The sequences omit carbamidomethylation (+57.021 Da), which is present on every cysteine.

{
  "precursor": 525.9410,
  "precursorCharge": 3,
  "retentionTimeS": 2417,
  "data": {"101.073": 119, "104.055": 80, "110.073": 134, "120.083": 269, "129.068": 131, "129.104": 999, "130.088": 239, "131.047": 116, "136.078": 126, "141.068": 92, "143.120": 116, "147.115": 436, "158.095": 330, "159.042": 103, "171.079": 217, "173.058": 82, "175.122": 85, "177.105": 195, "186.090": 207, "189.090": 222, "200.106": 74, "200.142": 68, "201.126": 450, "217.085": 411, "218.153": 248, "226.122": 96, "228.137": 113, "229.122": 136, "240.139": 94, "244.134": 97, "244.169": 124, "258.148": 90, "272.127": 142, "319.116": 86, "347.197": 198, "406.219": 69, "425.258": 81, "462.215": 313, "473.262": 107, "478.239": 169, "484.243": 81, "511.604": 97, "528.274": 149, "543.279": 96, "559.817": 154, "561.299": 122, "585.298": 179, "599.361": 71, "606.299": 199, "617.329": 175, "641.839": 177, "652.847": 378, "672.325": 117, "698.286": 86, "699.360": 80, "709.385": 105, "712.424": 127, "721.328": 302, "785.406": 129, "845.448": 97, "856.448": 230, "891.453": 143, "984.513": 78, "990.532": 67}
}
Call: [+43.0058]-DLADKVSDKVDEAK (fairly confident, 90%)
Formula: C65H110N18O27; Theoretical neutral mass: 1574.7788 Da; Cleavages seen: 10 of 13; Species: Brochothrix thermosphacta
Ions assigned: 129.104 [y1-18] | 130.088 [y1-17] | 131.047 [a1] | 147.115 [y1] | 159.042 [b1] | 200.142 [y2-18] | 201.126 [y2-17] | 218.153 [y2] | 244.134 [a2] | 272.127 [b2] | 347.197 [y3] | 473.262 [y13(3+)] | 543.279 [y5-18] | 559.817 [y10(2+)] | 561.299 [y5] | 617.329 [y11(2+)] | 652.847 [y12(2+)] | 709.385 [y13(2+)] | 891.453 [y8] | 990.532 [y9]

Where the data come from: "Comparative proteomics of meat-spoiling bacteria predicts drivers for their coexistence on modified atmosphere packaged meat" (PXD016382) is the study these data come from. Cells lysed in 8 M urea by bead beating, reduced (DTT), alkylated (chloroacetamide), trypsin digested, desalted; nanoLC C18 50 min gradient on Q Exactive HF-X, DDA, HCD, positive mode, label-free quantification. Enzyme used for proteolysis: trypsin. These are HCD spectra acquired on Q Exactive HF-X.